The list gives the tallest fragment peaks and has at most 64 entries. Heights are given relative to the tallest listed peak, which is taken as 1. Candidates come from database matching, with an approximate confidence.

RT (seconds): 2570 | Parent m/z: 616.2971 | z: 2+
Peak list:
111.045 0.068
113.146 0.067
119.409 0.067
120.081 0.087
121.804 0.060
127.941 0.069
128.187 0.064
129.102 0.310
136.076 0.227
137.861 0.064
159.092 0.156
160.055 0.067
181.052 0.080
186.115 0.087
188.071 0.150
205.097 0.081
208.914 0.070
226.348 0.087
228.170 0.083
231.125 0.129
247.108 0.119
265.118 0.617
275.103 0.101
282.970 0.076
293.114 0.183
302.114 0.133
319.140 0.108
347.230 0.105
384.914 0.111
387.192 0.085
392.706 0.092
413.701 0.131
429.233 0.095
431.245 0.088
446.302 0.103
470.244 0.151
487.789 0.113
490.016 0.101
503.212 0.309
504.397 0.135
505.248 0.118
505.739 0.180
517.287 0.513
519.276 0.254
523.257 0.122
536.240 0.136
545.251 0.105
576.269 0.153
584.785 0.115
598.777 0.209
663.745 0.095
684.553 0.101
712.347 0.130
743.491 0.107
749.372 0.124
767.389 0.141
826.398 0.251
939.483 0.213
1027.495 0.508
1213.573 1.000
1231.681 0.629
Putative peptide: EYLNKHQNW (prob. 99%)
Mods: none; Monoisotopic mass: 1230.5782 Da; Bonds covered: 5 of 8; Protein: Phosphatidylinositol 4-kinase alpha (PI4KA, P42356); Location: 1082-1090
Explained peaks:
Y immonium 136.076
W immonium 159.092
y1 205.097
a2 265.118
b2-H2O 275.103
b2 293.114
y2-NH3 302.114
y2 319.140
y6 2+ 413.701
y7 2+ 470.244
b4-NH3 503.212
b8-H2O 2+ 505.248
b8-NH3 2+ 505.739
y5 712.347
b6-H2O 767.389
y6 826.398
y7 939.483
b8 1027.495

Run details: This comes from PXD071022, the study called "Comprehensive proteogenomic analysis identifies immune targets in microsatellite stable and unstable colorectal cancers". The sample was taken from Homo sapiens. Sample details: material: primary tumor tissue (large intestine); clinical group: colorectal adenocarcinoma; extract: HLA class I peptides (W6/32 immunoprecipitation). The peptides under study were measured in the absence of a protease digestion step. The spectra were recorded on Orbitrap Ascend.